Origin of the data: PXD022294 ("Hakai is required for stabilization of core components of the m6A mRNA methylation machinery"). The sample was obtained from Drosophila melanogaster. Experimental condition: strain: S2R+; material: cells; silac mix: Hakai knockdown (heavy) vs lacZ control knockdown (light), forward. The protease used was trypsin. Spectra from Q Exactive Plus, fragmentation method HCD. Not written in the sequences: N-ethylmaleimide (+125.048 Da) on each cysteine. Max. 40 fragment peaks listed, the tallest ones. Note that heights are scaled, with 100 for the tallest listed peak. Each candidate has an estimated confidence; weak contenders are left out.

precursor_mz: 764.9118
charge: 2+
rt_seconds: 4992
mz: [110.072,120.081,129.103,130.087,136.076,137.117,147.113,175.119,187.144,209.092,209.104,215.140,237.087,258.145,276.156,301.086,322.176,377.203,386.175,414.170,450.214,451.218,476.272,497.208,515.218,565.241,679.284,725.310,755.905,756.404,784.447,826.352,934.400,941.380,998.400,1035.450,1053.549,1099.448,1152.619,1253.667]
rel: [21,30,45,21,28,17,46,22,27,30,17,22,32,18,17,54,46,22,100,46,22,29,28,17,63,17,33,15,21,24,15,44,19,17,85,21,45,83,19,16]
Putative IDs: no reliable match
Precursor neutral mass: 1527.809 Da